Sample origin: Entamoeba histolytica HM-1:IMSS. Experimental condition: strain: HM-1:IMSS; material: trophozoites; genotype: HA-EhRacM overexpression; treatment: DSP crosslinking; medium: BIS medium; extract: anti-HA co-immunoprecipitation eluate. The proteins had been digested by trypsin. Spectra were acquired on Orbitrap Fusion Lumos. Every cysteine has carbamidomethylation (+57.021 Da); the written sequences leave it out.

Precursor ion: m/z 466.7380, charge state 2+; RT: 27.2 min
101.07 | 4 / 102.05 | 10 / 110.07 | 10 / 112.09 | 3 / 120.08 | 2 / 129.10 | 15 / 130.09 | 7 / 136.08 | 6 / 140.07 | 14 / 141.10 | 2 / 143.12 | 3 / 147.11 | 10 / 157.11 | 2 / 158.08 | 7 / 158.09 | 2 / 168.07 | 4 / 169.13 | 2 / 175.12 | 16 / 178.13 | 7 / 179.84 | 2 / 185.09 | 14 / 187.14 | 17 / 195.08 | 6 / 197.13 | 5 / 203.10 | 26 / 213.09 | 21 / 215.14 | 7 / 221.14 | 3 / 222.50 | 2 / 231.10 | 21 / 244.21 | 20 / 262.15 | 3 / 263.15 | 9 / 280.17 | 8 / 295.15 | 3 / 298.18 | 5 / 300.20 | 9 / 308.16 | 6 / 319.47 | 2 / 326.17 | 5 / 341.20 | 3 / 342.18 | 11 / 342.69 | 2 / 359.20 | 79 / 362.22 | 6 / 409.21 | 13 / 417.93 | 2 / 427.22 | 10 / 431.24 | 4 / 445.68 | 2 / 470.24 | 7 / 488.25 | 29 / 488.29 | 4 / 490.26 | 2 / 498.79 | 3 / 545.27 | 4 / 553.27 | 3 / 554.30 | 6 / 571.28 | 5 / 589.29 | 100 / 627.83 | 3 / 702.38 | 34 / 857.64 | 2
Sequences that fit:
#1 ETITEPSR | very strong
Mods: none
Formula: C38H65N11O16
Theoretical neutral mass: 931.4611 Da
Precursor mass error: +0.4 ppm
Matched intensity: 67%
Precursor neutral mass: 931.461 Da
Order not fixed by the main ion series: E1-T2
Matched peaks:
102.05  a1
112.09  imm R-17
157.11  y1-18
158.09  y1-17
175.12  y1
185.09  int(PS)
187.14  int(TI-28)
197.13  int(TI-18)
203.10  a2
213.09  b2-18
215.14  int(TI)
231.10  b2
262.15  y2
295.15  y5^2
326.17  b3-18
341.20  y3-18
342.18  y3-17
342.69  y6-18^2
359.20  y3
427.22  b4-18
470.24  y4-18
488.25  y4
571.28  y5-18
589.29  y5
702.38  y6